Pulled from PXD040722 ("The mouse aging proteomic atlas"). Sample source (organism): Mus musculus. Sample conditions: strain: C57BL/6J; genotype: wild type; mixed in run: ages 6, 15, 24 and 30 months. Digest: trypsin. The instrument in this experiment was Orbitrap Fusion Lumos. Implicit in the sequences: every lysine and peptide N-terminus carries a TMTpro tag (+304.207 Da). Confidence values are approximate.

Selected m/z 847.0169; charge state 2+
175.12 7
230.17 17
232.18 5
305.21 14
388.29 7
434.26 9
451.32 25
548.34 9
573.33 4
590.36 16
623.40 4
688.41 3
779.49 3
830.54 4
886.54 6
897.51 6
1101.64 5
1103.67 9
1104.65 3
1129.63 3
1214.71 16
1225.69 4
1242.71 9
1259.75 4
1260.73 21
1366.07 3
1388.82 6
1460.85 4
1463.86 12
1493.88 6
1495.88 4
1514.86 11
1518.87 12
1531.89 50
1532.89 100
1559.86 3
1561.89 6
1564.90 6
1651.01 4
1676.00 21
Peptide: ERPQVGGTIK
Certainty: confident
Modifications: only the fixed ones
Elemental formula: C62[13C]14H131N17[15N]4O21
Monoisotopic mass: 1692.0179 Da
Precursor mass error: +0.8 ppm
Matched intensity: 27%
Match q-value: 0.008
Protein: Cytochrome b-245 light chain (Cyba, Q61462)
Residues whose order the peaks leave open: P3-V5, G6-T8
Peak assignments: y1 (451.32) | a9 (1214.71) | b2 (590.36) | tag ion (305.21) | b1 (434.26) | y8 (1103.67) | b9 (1242.71) | b5-NH3 (897.51) | a8 (1101.64) | b2-NH3 (573.33) | b9-NH3 (1225.69) | y5 (779.49) | b8 (1129.63)